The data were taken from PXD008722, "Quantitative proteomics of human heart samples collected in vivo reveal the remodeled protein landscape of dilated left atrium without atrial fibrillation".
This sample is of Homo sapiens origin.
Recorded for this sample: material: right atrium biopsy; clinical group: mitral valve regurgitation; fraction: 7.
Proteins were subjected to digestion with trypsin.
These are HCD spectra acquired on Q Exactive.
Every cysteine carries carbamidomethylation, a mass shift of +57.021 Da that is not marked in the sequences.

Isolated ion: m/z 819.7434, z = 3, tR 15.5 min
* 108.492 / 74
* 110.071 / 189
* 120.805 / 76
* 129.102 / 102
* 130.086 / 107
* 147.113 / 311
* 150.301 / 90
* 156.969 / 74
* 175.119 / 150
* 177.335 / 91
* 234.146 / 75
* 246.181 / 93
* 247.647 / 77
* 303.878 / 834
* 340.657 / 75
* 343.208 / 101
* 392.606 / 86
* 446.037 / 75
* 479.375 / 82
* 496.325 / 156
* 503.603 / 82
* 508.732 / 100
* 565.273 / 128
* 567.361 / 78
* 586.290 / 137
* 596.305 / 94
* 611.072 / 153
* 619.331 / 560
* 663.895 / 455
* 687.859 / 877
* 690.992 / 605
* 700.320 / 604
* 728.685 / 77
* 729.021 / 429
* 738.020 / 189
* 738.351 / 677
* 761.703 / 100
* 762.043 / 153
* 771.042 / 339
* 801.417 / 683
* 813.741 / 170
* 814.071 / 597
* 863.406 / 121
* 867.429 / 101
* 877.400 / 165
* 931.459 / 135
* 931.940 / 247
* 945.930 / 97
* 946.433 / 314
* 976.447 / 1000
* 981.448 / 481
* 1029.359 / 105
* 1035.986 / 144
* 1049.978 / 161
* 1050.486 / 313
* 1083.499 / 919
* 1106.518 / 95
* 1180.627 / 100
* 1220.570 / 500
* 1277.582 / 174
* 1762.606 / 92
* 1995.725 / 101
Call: VGNPLDRDTDHGPQNHHAHLVK (very strong, 99%)
Matched intensity: 42%; Cleavages seen: 11 of 21; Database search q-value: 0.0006; From protein: Cytosolic 10-formyltetrahydrofolate dehydrogenase (ALDH1L1, O75891); Position in protein: 736-757; Organism: Homo sapiens; Precursor neutral mass: 2456.208 Da
Assignments:
m/z 147.113: y1
m/z 246.181: y2
m/z 496.325: y4
m/z 567.361: y5
m/z 1180.627: y10
m/z 619.331: y11++
m/z 687.859: y12++
m/z 931.459: y16++
m/z 596.305: b6
m/z 867.429: b8
m/z 1083.499: b10
m/z 1220.570: b11
m/z 1277.582: b12
m/z 877.400: b16++
m/z 945.930: b17++
m/z 981.448: b18++
m/z 1049.978: b19++
m/z 1106.518: b20++
m/z 130.086: y1-NH3
m/z 129.102: a2
m/z 813.741: parent-H2O+++
m/z 814.071: parent-NH3+++
m/z 110.071: Imm-H
m/z 1050.486: b19++ M+1